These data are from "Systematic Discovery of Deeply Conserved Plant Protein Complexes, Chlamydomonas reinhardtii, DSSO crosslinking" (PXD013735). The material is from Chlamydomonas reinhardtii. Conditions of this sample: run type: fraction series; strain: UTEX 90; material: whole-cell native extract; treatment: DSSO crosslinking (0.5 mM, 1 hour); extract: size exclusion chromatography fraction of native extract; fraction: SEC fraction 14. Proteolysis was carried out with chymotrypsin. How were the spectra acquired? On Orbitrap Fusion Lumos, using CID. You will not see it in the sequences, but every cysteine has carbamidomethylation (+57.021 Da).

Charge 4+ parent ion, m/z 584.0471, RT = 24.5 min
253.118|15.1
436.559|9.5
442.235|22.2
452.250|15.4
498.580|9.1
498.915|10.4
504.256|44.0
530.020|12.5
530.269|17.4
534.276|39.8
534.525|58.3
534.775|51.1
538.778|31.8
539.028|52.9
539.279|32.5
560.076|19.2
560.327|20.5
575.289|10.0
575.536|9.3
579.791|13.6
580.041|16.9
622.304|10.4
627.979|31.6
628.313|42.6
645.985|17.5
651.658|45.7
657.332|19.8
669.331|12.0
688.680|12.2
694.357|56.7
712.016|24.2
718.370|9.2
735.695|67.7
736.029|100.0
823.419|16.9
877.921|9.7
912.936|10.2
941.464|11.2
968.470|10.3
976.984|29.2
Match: KAQAAVACRRPDADLEEAKAY
Assignment confidence: 0.90
Not ruled out: n/a
Chemical formula: C98H161N31O33S | Calculated monoisotopic mass: 2332.1594 Da | Precursor error: -0.0 ppm | Bond coverage: 8 of 20 | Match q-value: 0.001 | From protein: Uncharacterized protein (CHLRE_12g546600v5, A8IYA1) | Location: 265-285 | Measured neutral mass: 2332.159 Da | Residues the ladder does not order: A4-D12, A13-D14, L15-E17, A20-Y21
What each peak is: 253.12 y2 | 452.25 y4 | 823.42 y7 | 669.33 y18^3+ | 712.02 y19^3+ | 735.70 y20^3+ | 442.24 b12^3+ | 504.26 b14^3+ | 941.46 b17^2+ | 627.98 b17^3+ | 976.98 b18^2+ | 651.66 b18^3+ | 694.36 b19^3+ | 968.47 b18-NH3^2+ | 579.79 p-NH3^4+ | 580.04 p-NH3^4+ isotope | 628.31 b17^3+ isotope | 736.03 y20^3+ isotope